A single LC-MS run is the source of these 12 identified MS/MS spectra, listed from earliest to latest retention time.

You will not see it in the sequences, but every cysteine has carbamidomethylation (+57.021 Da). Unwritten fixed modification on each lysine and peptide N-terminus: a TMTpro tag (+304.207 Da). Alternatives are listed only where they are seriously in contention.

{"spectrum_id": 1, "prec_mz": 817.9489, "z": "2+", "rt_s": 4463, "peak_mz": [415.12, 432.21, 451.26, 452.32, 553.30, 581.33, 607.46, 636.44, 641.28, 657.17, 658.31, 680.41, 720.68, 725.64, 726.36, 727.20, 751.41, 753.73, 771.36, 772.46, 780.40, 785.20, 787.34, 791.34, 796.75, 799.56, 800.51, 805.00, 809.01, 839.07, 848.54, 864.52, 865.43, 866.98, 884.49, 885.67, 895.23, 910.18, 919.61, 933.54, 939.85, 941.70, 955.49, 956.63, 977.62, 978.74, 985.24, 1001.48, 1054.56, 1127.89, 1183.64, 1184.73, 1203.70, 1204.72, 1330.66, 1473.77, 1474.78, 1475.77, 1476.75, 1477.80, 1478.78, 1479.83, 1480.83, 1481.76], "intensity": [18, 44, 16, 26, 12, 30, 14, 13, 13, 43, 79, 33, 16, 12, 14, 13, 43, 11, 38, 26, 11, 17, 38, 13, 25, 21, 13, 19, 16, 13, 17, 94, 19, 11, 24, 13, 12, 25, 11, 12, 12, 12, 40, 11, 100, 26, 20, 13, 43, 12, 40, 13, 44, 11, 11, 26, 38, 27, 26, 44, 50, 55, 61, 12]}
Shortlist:
  FEVALLPEPCR 0.99
PTMs: only the fixed ones | Formula: C68[13C]7H120N16[15N]2O20S | Precursor neutral mass: 1633.883 Da
Fragment ions: y3 432.21; y5 658.31; y6 771.36; y7 884.49; y8 955.49; y9 1054.56; y10 1183.64; b1 452.32; b2 581.33; b3 680.41; b4 751.41; b5 864.52; b6 977.62; b8 1203.70; y5-NH3 641.28; a2 553.30; precursor-H2O++ 809.01; b5 13C 865.43; y7 13C 885.67; y8 13C 956.63; b6 13C 978.74; y10 13C 1184.73; b8 13C 1204.72

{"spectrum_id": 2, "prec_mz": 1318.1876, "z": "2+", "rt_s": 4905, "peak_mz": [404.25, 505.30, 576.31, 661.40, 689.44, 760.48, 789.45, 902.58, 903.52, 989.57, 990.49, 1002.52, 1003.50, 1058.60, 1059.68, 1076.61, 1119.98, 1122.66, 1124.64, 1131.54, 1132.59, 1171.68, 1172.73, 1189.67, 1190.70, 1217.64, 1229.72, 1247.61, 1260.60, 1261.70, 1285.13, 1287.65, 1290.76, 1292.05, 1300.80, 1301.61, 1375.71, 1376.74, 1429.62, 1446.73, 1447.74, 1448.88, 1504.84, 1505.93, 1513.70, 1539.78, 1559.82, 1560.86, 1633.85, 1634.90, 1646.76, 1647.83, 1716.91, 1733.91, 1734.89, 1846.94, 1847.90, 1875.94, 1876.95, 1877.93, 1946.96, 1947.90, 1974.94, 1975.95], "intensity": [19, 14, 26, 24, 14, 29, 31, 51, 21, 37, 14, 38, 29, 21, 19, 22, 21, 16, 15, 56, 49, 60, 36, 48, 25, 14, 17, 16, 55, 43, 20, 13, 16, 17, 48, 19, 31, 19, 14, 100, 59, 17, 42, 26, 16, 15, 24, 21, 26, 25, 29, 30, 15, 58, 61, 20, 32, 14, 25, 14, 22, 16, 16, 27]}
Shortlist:
  VQEQLSSLWEENQALATQTR 0.99
PTMs: only the fixed ones | Formula: C107[13C]7H184N30[15N]2O39 | Precursor neutral mass: 2634.361 Da
Fragment ions: y4 505.30; y5 576.31; y6 689.44; y7 760.48; y9 1002.52; y10 1131.54; y11 1260.60; y12 1446.73; y13 1559.82; y14 1646.76; y15 1733.91; y16 1846.94; y17 1974.94; b3 661.40; b4 789.45; b5 902.58; b6 989.57; b7 1076.61; b8 1189.67; b9 1375.71; b10 1504.84; b11 1633.85; b13 1875.94; b14 1946.96; y12-NH3 1429.62; y15-NH3 1716.91; b7-H2O 1058.60; b8-H2O 1171.68; y3 or b1 404.25; b5 13C 903.52; b6 13C 990.49; y9 13C 1003.50; y10 13C 1132.59; b8-H2O 13C 1172.73; b8 13C 1190.70; y11 13C 1261.70; b9 13C 1376.74; y12 13C 1447.74; b10 13C 1505.93; y13 13C 1560.86; b11 13C 1634.90; y14 13C 1647.83; y15 13C 1734.89; b14 13C 1947.90

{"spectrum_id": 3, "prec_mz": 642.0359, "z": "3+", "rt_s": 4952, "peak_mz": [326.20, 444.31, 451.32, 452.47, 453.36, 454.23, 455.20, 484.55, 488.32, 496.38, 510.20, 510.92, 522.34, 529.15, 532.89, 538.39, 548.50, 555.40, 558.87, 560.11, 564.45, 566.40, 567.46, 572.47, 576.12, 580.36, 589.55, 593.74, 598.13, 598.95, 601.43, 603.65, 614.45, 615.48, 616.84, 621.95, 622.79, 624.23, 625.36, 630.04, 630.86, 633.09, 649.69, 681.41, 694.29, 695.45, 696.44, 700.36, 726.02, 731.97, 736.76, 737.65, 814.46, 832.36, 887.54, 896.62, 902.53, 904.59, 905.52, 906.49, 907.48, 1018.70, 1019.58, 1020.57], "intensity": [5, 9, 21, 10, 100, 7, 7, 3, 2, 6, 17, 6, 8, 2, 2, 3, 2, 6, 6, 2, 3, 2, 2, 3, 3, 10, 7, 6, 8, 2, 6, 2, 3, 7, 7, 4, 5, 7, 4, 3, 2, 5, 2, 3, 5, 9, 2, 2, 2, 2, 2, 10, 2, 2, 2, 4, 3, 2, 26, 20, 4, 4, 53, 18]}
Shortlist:
  FPLEDIPLDEK 0.99
PTMs: only the fixed ones | Formula: C77[13C]14H144N14[15N]4O26 | Precursor neutral mass: 1923.086 Da
Fragment ions: y1 451.32; y2 580.36; y3 695.45; y5 905.52; y5++ 453.36; y6 1018.70; b6 1019.58; b8++ 615.48; b10++ 737.65; y5-H2O++ 444.31; b6++ or y6++ 510.20; y3 13C 696.44; b6 13C 1020.57

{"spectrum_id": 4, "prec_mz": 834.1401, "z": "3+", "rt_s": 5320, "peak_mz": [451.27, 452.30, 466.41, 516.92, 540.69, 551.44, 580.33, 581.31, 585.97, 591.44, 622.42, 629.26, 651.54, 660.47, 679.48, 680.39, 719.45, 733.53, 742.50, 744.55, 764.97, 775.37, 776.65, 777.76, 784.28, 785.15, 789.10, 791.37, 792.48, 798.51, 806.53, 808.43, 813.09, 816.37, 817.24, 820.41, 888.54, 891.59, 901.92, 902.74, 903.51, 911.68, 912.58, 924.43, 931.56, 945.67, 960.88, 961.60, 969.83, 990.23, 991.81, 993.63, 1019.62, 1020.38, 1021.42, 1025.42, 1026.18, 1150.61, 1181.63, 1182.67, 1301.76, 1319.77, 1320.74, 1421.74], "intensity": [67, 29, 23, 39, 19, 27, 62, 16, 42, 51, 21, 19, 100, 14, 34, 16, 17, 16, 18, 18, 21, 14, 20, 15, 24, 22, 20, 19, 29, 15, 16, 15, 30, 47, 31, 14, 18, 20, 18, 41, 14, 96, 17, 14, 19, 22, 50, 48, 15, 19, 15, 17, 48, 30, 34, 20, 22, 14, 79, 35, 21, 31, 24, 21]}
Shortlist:
  GEIEVVTSSLPELYVEK 0.90
PTMs: only the fixed ones | Formula: C101[13C]14H188N20[15N]4O36 | Precursor neutral mass: 2499.398 Da
Fragment ions: y1 451.27; y2 580.33; y3 679.48; y7 1181.63; y7++ 591.44; b4 733.53; b6 931.56; b10 1319.77; b10++ 660.47; b14++ 911.68; b15++ 960.88; b16++ 1025.42; b8-H2O++ 551.44; b10-H2O++ 651.54; b14-H2O++ 902.74; y2 13C 581.31; y3 13C 680.39; y7 13C 1182.67; b10 13C 1320.74

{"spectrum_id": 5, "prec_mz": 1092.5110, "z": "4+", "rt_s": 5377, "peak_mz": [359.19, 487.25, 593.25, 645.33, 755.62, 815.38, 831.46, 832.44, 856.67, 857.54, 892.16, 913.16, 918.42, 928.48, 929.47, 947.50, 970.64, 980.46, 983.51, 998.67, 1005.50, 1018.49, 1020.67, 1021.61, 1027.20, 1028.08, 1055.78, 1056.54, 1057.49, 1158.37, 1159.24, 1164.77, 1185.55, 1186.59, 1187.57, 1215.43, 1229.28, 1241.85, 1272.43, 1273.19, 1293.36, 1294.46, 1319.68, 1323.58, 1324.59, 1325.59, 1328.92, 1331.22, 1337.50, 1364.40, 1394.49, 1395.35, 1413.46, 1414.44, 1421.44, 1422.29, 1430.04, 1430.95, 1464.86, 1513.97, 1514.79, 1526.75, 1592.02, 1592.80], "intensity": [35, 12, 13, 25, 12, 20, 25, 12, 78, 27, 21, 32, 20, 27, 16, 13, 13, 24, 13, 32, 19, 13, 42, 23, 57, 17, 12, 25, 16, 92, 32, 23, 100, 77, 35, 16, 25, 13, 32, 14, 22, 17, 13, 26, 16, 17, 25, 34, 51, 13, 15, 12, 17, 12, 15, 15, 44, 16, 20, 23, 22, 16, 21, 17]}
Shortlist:
  MYTDIQEPMLNAAQEQFGGNPFASVGSSSSSGEGTQPSR 0.99
PTMs: only the fixed ones | Formula: C178[13C]7H285N49[15N]2O67S2 | Precursor neutral mass: 4366.015 Da
Fragment ions: y3 359.19; y4 487.25; y6 645.33; y8 831.46; y9 918.42; y10 1005.50; y14 1323.58; y16++ 755.62; y19++ 913.16; y21++ 998.67; y22++ 1027.20; y24++ 1164.77; y25++ 1229.28; y26++ 1293.36; y27++ 1328.92; y28++ 1364.40; y32++ 1592.02; b4 815.38; b5 928.48; b6 1056.54; b7 1185.55; b10 1526.75; b12++ 856.67; b15++ 1020.67; b20++ 1272.43; b22++ 1394.49; b23++ 1430.04; y27-H2O++ 1319.68; y8 13C 832.44; b5 13C 929.47; b6 13C 1057.49; b7 13C 1186.59; y14 13C 1324.59

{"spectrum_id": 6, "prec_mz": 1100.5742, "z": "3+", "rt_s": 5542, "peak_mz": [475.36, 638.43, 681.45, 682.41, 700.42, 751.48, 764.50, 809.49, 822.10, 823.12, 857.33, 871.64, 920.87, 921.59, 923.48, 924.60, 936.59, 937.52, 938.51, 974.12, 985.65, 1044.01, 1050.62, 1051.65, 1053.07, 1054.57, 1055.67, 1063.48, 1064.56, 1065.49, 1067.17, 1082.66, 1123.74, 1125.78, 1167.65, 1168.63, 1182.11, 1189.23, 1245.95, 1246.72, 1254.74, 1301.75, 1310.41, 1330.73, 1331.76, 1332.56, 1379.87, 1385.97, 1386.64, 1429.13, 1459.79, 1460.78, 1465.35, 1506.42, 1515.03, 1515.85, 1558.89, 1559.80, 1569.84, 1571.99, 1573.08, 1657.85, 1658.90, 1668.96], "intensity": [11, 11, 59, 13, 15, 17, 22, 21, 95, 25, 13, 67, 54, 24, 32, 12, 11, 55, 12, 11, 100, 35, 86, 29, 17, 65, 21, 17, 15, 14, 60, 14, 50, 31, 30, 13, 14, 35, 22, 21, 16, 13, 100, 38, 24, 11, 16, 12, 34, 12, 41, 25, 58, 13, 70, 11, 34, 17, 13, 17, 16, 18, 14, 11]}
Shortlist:
  AVYLGELPHDQDVVEYIMNQPNVVPR 0.99
PTMs: only the fixed ones | Formula: C142[13C]7H232N36[15N]2O44S | Precursor neutral mass: 3298.701 Da
Fragment ions: y6 681.45; y7 809.49; y8 923.48; y9 1054.57; y10 1167.65; y11 1330.73; y12 1459.79; y13 1558.89; y14 1657.85; y19++ 1125.78; y20++ 1182.11; b2 475.36; b3 638.43; b4 751.48; b6 937.52; b7 1050.62; b10++ 700.42; b11++ 764.50; b12++ 822.10; b13++ 871.64; b14++ 920.87; b15++ 985.65; b16++ 1067.17; b17++ 1123.74; b18++ 1189.23; b20++ 1310.41; b23++ 1465.35; b24++ 1515.03; y6 13C 682.41; y8 13C 924.60; b6 13C 938.51; b7 13C 1051.65; y9 13C 1055.67; y10 13C 1168.63; y12 13C 1460.78; y13 13C 1559.80; y14 13C 1658.90

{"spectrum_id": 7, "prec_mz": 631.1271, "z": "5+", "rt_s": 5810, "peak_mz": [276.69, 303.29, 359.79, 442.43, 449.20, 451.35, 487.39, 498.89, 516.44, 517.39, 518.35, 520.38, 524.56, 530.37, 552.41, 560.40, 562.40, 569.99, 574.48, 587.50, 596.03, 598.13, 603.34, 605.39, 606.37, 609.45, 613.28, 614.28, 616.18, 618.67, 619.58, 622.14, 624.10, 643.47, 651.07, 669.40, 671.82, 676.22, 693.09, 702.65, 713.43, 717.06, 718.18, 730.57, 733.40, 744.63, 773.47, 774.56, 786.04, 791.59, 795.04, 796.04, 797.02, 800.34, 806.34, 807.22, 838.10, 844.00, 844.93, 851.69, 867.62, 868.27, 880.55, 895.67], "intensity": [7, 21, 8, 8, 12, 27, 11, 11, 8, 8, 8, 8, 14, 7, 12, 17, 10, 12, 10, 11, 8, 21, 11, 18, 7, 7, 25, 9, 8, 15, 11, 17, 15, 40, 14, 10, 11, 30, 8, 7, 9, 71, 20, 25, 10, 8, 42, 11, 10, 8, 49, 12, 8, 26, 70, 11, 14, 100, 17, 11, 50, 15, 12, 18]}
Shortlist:
  EAGLAHLCEFIEDCEHTVLATK 0.99
PTMs: only the fixed ones | Formula: C125[13C]14H221N31[15N]4O43S2 | Precursor neutral mass: 3150.599 Da
Fragment ions: y1 451.35; y2 552.41; y2++ 276.69; b3 562.40; b6++ 442.43; b7++ 498.89; b9++ 643.47; b10++ 717.06; b11++ 773.47; b12++ 838.10; b13++ 895.67; b18+++ 806.34; b19+++ 844.00; b20+++ 867.62; y3-H2O 605.39

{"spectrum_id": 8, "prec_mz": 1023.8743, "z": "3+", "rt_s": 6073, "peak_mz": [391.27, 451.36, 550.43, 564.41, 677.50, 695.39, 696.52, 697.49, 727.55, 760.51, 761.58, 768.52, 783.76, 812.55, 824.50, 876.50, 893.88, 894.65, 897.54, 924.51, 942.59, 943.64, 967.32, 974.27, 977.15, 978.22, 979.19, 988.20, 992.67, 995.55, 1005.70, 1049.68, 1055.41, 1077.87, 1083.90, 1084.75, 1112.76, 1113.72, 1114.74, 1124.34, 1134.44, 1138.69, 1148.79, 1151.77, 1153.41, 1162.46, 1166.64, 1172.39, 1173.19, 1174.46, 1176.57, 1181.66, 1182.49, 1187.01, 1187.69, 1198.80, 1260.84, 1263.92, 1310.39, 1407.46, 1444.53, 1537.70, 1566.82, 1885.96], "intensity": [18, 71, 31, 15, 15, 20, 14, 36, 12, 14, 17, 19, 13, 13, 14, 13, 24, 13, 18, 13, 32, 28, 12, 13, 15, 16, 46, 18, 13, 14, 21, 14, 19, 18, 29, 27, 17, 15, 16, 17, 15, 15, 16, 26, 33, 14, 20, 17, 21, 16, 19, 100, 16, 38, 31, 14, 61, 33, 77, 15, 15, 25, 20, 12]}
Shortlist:
  AFYQQPDADIIGYVASEEAFVK 0.90
PTMs: only the fixed ones | Formula: C130[13C]14H215N27[15N]4O42 | Precursor neutral mass: 3068.601 Da
Fragment ions: y1 451.36; y2 550.43; y3 697.49; y4 768.52; y5 897.54; b5 942.59; b10++ 727.55; b11 1566.82; b12++ 812.55; b13++ 893.88; b14 1885.96; b15++ 979.19; b18++ 1151.77; b19++ 1187.01; b20++ 1260.84; b21++ 1310.39; y8-H2O 1166.64; b5-H2O 924.51

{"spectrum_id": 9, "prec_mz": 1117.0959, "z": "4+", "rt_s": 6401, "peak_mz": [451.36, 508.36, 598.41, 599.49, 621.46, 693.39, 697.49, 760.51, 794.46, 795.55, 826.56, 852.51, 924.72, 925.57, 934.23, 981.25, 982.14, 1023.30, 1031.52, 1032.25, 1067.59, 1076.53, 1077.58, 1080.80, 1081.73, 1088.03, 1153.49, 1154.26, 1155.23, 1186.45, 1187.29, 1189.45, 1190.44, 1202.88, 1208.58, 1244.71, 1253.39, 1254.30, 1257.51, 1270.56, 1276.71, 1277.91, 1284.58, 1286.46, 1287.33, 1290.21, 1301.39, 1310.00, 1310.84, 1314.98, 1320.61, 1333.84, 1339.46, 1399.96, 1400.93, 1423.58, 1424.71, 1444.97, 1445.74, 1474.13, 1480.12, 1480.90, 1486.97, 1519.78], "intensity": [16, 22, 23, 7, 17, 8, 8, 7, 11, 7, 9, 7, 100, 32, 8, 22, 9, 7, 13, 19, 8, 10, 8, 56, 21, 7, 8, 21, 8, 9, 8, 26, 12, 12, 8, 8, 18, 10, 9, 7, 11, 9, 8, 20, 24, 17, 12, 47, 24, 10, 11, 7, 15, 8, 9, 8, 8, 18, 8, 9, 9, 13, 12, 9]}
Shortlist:
  M(+15.99)IQTPDADLDVTNIIQADEPTTLTTNALDLNSVLGK 0.90
PTMs: oxidation on M1 | Formula: C180[13C]14H324N44[15N]4O68S | Precursor neutral mass: 4464.354 Da
Fragment ions: y1 451.36; y2 508.36; y3 621.46; y10 1333.84; y20++ 1189.45; y21++ 1253.39; y22++ 1310.00; y24++ 1423.58; y25++ 1474.13; b3 693.39; b4 794.46; b11 1519.78; b11++ 760.51; b14++ 924.72; b17++ 1080.80; b19++ 1202.88; b23-H2O++ 1399.96; b4 13C 795.55

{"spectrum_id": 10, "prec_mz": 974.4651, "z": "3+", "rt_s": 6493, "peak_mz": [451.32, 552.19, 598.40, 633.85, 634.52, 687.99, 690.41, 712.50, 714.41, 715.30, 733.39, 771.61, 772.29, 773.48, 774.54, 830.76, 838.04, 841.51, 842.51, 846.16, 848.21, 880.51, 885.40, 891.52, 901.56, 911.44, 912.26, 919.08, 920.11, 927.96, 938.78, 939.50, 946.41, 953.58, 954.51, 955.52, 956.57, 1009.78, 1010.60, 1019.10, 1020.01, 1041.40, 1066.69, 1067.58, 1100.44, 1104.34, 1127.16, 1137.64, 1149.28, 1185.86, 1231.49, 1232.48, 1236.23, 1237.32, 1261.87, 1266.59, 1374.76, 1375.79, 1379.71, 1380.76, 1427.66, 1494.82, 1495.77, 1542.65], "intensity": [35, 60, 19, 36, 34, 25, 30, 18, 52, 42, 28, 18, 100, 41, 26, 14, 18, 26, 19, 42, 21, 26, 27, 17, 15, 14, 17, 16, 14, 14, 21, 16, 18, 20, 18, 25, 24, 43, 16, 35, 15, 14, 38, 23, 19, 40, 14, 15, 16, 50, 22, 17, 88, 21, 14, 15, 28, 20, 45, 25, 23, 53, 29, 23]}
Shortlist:
  LSEVFEQEIDPVMQSLGYCCGR 0.99
PTMs: only the fixed ones | Formula: C119[13C]7H198N30[15N]2O41S3 | Precursor neutral mass: 2920.373 Da
Fragment ions: y4 552.19; y5 715.30; y6 772.29; y7 885.40; y9 1100.44; y10 1231.49; y12 1427.66; y12++ 714.41; y13 1542.65; b3 634.52; b4 733.39; b5 880.51; b7 1137.64; b8 1266.59; b8++ 633.85; b9 1379.71; b9++ 690.41; b10 1494.82; b12++ 846.16; b13++ 911.44; b15++ 1019.10; b17++ 1104.34; b18++ 1185.86; b16-H2O++ 1066.69; y6 13C 773.48; y10 13C 1232.48; b9 13C 1380.76; b10 13C 1495.77

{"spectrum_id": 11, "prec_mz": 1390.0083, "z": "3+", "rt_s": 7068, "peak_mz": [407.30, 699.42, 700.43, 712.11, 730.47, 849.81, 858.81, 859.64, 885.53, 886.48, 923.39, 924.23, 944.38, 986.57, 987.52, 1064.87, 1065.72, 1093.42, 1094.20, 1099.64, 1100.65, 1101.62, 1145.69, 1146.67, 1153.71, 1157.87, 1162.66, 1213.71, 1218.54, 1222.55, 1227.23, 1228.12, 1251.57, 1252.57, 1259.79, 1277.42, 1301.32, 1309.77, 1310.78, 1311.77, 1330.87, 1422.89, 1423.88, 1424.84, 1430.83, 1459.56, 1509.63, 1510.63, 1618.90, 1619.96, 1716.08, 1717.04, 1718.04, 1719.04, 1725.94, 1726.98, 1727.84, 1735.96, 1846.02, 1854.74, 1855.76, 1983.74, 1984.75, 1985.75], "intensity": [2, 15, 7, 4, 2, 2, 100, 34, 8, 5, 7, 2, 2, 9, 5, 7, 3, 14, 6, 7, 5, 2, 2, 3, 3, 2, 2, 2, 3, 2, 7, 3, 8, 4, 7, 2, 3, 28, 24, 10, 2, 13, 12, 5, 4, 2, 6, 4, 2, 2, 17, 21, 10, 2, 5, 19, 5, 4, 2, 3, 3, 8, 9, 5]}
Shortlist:
  DNMEEDNVEESEEEGPWEPPVLPILTWPVLQSR 0.90
PTMs: only the fixed ones | Formula: C178[13C]7H280N42[15N]2O63S | Precursor neutral mass: 4167.003 Da
Fragment ions: y6 699.42; y7 885.53; y8 986.57; y9 1099.64; y11 1309.77; y12 1422.89; y12++ 712.11; y14 1618.90; y15 1716.08; y15++ 858.81; y18++ 1064.87; y19++ 1093.42; y20++ 1157.87; b5 923.39; b8 1251.57; b10 1509.63; b13 1854.74; b14 1983.74; b17++ 1162.66; b18++ 1227.23; b17-H2O++ 1153.71; y6 13C 700.43; y7 13C 886.48; b5 13C 924.23; y8 13C 987.52; y9 13C 1100.65; b8 13C 1252.57; y11 13C 1310.78; y12 13C 1423.88; b10 13C 1510.63; y14 13C 1619.96; y15 13C 1717.04; b13 13C 1855.76; b14 13C 1984.75

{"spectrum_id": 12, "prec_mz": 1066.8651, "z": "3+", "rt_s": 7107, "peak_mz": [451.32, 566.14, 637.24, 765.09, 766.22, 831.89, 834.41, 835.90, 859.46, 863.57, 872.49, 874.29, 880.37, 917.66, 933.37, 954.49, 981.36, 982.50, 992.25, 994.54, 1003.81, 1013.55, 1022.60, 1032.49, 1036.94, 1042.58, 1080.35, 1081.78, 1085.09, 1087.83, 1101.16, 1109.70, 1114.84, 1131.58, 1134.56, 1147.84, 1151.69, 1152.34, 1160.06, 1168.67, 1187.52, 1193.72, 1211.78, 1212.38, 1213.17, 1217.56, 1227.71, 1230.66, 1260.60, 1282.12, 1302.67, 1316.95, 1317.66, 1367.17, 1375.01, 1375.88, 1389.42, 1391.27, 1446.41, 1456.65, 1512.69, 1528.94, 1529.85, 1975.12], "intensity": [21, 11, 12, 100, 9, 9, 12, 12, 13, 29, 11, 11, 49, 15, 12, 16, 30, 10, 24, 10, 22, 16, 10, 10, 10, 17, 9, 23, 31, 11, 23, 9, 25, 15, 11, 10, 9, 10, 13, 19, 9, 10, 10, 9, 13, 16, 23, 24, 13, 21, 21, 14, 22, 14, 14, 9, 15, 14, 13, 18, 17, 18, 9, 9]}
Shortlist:
  LQELESLIANLGTGDEMVTDQAFEDR 0.90
PTMs: only the fixed ones | Formula: C130[13C]7H221N33[15N]2O50S | Precursor neutral mass: 3197.573 Da
Fragment ions: y4 566.14; y5 637.24; y7 880.37; y8 981.36; y9 1080.35; y15++ 835.90; b5 917.66; b8 1230.66; b11 1528.94; b14++ 872.49; b16++ 994.54; b18++ 1109.70; b19++ 1160.06; b20++ 1217.56; b21++ 1282.12; b22++ 1317.66; b14-H2O++ 863.57; b24-H2O++ 1446.41; y6 or b11++ 765.09; y13 or b25++ 1512.69; y8 13C 982.50; b11 13C 1529.85

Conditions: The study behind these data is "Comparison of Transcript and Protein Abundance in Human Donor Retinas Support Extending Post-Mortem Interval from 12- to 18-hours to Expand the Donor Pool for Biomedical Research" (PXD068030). The material is from Homo sapiens. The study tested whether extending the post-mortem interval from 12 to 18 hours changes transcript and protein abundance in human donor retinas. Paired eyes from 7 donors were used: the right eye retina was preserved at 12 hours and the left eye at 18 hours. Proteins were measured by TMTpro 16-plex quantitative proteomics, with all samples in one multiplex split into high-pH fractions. Protease used: trypsin. Data were collected with CID fragmentation on Orbitrap Eclipse. Fragments were measured at unit resolution, so match them within 0.5 m/z.